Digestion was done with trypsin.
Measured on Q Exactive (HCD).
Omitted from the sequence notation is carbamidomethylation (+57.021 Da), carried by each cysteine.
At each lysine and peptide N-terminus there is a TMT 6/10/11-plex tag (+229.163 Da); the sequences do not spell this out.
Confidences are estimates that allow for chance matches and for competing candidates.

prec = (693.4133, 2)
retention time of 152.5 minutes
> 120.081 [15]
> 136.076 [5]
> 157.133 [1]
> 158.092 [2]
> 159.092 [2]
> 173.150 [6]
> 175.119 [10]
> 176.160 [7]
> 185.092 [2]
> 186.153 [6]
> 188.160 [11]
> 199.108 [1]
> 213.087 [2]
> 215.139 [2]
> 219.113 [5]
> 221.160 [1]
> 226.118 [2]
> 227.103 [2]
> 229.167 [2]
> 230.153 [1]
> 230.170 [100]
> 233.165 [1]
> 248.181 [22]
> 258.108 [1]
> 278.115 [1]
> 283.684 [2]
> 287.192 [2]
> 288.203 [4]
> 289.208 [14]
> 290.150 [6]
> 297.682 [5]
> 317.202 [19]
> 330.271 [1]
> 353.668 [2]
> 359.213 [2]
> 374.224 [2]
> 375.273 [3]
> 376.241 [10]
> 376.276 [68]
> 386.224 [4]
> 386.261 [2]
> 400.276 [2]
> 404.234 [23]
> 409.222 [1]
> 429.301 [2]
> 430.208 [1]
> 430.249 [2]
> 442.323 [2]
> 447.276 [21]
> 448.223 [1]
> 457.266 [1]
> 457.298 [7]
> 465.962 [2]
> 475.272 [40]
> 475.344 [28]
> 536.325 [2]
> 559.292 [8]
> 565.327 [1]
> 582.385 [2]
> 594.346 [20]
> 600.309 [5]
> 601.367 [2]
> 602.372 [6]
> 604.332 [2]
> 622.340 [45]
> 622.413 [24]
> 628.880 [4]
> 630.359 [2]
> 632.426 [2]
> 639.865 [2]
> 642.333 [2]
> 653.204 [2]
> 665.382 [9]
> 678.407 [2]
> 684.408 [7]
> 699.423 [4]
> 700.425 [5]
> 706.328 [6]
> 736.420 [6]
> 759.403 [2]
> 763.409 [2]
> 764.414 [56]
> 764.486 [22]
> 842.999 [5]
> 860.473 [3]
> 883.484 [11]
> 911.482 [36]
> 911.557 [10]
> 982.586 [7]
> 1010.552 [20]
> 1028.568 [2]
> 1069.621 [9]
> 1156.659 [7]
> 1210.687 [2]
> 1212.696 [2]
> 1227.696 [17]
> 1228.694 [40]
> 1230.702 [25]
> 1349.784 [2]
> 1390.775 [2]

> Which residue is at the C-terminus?
It is lysine (K).

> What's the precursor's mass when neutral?
By the relation M = (m/z − 1.00728) × 2, M is 1384.812 Da.

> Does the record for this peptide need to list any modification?
Modifications to report: none.

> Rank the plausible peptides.
SSAFAAFVK (very strong)

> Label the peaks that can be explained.
376.276 -> y(1), 475.344 -> y(2), 622.413 -> y(3), 764.486 -> y(5), 911.557 -> y(6), 982.586 -> y(7), 1069.621 -> y(8), 317.202 -> b(1), 404.234 -> b(2), 475.272 -> b(3), 622.340 -> b(4), 764.414 -> b(6), 911.482 -> b(7), 1010.552 -> b(8), 386.224 -> b(2)-H2O, 457.266 -> b(3)-H2O, 604.332 -> b(4)-H2O, 289.208 -> a(1), 376.241 -> a(2), 447.276 -> a(3), 594.346 -> a(4), 736.420 -> a(6), 883.484 -> a(7), 684.408 -> prec-H2O^2+, 219.113 -> internal-AF, 290.150 -> internal-AFA, 120.081 -> imm F, 230.170 -> cleaved tag

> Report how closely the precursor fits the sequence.
Calculated m/z 693.4133 implies an error of 0.0 ppm.

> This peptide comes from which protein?
Complement C3 (C3, P01024), residues 1063 to 1071.